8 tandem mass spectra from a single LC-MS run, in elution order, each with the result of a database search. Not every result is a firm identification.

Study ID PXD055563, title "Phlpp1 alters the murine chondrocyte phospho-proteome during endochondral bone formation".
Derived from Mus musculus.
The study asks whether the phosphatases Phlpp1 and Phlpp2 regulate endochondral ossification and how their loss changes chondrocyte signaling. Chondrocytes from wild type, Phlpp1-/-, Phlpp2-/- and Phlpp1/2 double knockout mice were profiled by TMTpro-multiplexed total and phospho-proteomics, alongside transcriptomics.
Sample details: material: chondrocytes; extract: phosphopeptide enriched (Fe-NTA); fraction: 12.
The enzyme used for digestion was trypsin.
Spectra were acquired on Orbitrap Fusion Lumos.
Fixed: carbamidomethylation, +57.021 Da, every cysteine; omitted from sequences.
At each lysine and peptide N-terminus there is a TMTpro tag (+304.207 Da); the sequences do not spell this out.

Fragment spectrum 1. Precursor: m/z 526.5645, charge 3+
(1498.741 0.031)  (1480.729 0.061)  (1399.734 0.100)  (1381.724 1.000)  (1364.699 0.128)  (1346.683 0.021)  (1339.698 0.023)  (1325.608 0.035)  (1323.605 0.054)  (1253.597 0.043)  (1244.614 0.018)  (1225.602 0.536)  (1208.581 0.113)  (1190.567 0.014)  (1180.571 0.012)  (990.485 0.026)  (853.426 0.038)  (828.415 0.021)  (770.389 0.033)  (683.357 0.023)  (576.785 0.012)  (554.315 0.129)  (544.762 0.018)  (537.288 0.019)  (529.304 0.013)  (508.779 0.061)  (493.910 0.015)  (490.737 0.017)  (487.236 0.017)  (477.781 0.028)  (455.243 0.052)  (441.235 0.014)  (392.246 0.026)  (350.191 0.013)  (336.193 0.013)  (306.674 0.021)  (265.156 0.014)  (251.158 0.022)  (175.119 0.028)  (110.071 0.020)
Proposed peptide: SHT[Phospho]SEGPRS[Phospho]R (very likely)
Mass error: -0.3 ppm | Protein: Protein NDRG1 (Ndrg1, Q62433) | Location: 344-353 | Organism: Mus musculus
Interpreted peaks:
ion	m/z
y1	175.119
b1	392.246
b2	529.304
b2++	265.156
y5-H3PO4	554.315
y6-H3PO4	683.357
y7-H3PO4	770.389
b3-H3PO4++	306.674
b4-H3PO4++	350.191
b5-H3PO4	828.415
precursor-H3PO4+++	493.910
Imm-H	110.071

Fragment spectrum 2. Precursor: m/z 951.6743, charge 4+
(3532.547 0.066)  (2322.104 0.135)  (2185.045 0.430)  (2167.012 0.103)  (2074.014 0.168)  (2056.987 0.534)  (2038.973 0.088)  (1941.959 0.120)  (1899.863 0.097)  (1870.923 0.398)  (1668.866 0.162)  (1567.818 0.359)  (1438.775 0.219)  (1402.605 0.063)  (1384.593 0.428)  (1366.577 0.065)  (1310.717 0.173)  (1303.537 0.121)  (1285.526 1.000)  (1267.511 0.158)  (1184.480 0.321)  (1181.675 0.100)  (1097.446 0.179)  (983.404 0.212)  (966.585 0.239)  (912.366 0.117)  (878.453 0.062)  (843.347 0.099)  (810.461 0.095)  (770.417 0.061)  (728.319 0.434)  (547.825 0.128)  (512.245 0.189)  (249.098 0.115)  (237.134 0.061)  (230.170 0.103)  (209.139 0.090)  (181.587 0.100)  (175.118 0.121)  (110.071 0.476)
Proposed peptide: NKDQSEQETSDADQHVTSNAS[Phospho]DSESSYR (near certain)
Mass error: -0.2 ppm
Interpreted peaks:
ion	m/z
y1	175.118
y4	512.245
y6	728.319
y7	843.347
b3	966.585
b4++	547.825
b5	1181.675
b6	1310.717
b7	1438.775
b8	1567.818
b9	1668.866
b10++	878.453
b11	1870.923
b12	1941.959
b13	2056.987
b14	2185.045
b15	2322.104
y8-H3PO4	912.366
y9-H3PO4	983.404
y10-H3PO4	1097.446
y11-H3PO4	1184.480
y12-H3PO4	1285.526
y13-H3PO4	1384.593
b13-H2O	2038.973
internal HV-CO	209.139
internal HV	237.134
Imm-H	110.071

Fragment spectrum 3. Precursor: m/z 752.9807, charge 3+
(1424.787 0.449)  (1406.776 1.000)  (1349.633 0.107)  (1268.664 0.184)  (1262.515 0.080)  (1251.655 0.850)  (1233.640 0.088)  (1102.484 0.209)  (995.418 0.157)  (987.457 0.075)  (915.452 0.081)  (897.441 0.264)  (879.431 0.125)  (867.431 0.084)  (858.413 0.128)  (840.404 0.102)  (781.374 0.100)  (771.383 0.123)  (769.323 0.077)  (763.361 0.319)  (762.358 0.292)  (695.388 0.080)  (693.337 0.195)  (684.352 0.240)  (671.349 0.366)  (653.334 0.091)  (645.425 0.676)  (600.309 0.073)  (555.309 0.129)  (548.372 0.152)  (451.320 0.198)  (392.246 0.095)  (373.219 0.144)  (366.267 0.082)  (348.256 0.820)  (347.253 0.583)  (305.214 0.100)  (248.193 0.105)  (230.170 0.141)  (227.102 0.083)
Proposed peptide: SYESSEDCPEAASS[Phospho]PTR (likely); or SYESSEDCPEAAS[Phospho]SPTR (long shot)
The doubt is over which residue is modified.
Protein: RNA demethylase ALKBH5 (Alkbh5, Q3TSG4) | Location: 372-388 | Organism: Mus musculus
Interpreted peaks (best match):
ion	m/z
y3	373.219
y7	769.323
y9	995.418
b1	392.246
b2	555.309
b3	684.352
b4	771.383
b5	858.413
b6	987.457
b7	1102.484
b8	1262.515
y6-H3PO4	600.309
y7-H3PO4	671.349
y9-H3PO4	897.441
b5-H2O	840.404
cleaved tag	305.214

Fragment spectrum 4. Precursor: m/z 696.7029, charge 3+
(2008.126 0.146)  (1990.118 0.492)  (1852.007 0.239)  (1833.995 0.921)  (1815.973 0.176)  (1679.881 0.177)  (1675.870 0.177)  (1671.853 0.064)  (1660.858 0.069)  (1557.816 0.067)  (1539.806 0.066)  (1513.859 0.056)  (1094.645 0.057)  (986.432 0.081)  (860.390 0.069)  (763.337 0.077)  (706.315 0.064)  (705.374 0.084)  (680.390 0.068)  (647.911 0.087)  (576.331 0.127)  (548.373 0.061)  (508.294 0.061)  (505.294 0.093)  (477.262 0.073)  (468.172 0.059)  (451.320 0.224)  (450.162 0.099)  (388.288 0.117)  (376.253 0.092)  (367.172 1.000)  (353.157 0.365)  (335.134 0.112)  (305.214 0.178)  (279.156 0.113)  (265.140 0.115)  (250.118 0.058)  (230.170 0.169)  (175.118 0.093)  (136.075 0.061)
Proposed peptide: GDKGQS[Phospho]FNDK (very likely)
Mass error: -0.1 ppm | Protein: Isoform 3 of Disks large homolog 1 (Dlg1, Q811D0-3) | Location: 666-675 | Organism: Mus musculus
Interpreted peaks:
ion	m/z
y1	451.320
y3	680.390
b2	477.262
b5	1094.645
y8-H3PO4	1513.859
b9-H3PO4	1539.806
cleaved tag	305.214

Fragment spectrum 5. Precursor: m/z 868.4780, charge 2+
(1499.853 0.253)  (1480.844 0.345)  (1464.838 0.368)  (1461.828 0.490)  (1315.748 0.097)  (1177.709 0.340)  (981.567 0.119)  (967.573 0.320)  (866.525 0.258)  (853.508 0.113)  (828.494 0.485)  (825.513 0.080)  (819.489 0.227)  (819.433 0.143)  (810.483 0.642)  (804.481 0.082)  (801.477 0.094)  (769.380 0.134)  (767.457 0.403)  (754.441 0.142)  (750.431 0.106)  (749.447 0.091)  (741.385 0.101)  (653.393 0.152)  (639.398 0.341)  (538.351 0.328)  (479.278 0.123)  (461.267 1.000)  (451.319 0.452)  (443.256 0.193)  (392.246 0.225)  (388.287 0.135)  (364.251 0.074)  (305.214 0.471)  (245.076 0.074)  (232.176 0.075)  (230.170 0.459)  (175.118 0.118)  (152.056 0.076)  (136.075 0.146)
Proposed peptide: SS[Phospho]PITVQTSK (near certain)
Mass error: +0.0 ppm | Protein: Integrator complex subunit 12 (Ints12, Q9D168) | Location: 126-135 | Organism: Mus musculus
Interpreted peaks:
ion	m/z
y1	451.319
y2	538.351
y3	639.398
y4	767.457
y5	866.525
y6	967.573
y8	1177.709
b1	392.246
b4	769.380
y4-H2O	749.447
y4-NH3	750.431
b2-H3PO4	461.267
a1	364.251
a4	741.385
precursor-H3PO4++	819.489
cleaved tag	305.214

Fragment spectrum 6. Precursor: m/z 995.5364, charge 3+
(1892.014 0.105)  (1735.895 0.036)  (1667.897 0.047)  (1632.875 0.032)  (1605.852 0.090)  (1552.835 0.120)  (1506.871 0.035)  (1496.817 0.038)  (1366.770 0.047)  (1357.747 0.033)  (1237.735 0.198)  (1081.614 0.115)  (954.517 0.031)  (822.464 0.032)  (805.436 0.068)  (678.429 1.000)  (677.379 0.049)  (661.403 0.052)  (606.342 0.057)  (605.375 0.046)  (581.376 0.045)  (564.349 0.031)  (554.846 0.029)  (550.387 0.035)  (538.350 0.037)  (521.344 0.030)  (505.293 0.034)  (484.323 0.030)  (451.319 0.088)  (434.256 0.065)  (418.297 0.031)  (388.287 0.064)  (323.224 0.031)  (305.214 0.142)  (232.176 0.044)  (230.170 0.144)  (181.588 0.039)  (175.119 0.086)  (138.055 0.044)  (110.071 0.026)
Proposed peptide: EATAQKPTASS[Phospho]GSTVTTPPPLVR (long shot); or EATAQKPTASSGS[Phospho]TVTTPPPLVR (long shot); or EATAQKPTAS[Phospho]SGSTVTTPPPLVR (long shot); or EATAQKPTASSGST[Phospho]VTTPPPLVR (long shot)
The doubt is over which residue is modified.
Protein: Transcriptional repressor p66 alpha (Gatad2a, Q8CHY6) | Location: 169-191 | Organism: Mus musculus
Interpreted peaks (best match):
ion	m/z
y1	175.119
y4	484.323
y5	581.376
y6	678.429
b1	434.256
b2	505.293
b3	606.342
b4	677.379
b5	805.436
b6	1237.735
b9	1506.871
y5-NH3	564.349
y6-NH3	661.403
y16-H3PO4	1552.835
b14-H3PO4++	954.517
cleaved tag	305.214

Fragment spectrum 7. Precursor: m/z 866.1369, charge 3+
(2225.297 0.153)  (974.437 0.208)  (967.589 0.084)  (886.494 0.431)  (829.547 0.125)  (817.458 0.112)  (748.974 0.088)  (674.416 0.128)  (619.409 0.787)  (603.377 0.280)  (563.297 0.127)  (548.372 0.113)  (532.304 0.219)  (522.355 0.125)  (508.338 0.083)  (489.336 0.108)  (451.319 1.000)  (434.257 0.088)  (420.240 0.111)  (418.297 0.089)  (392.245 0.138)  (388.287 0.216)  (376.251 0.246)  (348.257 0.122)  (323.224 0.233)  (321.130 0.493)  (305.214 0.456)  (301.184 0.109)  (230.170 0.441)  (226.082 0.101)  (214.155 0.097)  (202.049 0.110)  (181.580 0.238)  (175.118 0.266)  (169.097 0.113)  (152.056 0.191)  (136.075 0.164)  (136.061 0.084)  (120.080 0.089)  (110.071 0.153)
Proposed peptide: ALNAET[Phospho]PKSS[Phospho]PLPAK (likely); or ALNAET[Phospho]PKS[Phospho]SPLPAK (long shot); or ALNAETPKS[Phospho]S[Phospho]PLPAK (long shot)
The doubt is over which residue is modified.
Protein: 7SK snRNA methylphosphate capping enzyme (Mepce, Q8K3A9) | Location: 183-197 | Organism: Mus musculus
Interpreted peaks (best match):
ion	m/z
y1	451.319
y2	522.355
y3	619.409
y5	829.547
b1	376.251
b2	489.336
b3	603.377
b4	674.416
b6-H3PO4	886.494
a1	348.257
cleaved tag	305.214

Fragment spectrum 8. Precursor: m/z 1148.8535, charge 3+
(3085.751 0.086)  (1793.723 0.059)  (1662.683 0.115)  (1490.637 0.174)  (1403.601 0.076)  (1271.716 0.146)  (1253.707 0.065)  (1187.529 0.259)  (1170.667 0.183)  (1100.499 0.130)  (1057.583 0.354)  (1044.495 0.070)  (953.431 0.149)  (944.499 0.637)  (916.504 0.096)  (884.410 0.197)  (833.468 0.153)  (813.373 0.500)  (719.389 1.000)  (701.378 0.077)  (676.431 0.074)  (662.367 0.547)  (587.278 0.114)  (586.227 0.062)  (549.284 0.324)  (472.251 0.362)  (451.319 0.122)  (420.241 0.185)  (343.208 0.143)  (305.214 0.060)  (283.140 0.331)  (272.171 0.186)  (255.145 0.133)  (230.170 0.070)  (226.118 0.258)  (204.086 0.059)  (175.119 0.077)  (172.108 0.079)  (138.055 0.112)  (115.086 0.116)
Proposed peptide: DELGPQLLTPGQMGDSSESFS[Phospho]APEDEAPR (near certain)
Mass error: -0.4 ppm | Protein: Phosphatase and actin regulator (Phactr2, Q91VK6) | Location: 446-474 | Organism: Mus musculus
Interpreted peaks:
ion	m/z
y1	175.119
y2	272.171
y3	343.208
y3++	172.108
y4	472.251
y5	587.278
y7	813.373
y8	884.410
b1	420.241
b2	549.284
b3	662.367
b4	719.389
b6	944.499
b7	1057.583
b8	1170.667
b9	1271.716
y2-NH3	255.145
y9-H3PO4	953.431
y10-H3PO4	1100.499
y11-H3PO4	1187.529
y13-H3PO4	1403.601
y14-H3PO4	1490.637
y16-H3PO4	1662.683
y17-H3PO4	1793.723
b4-H2O	701.378
b9-H2O	1253.707
a6	916.504
internal PQ	226.118
internal GPQ	283.140
internal PGQMGD	586.227
cleaved tag	305.214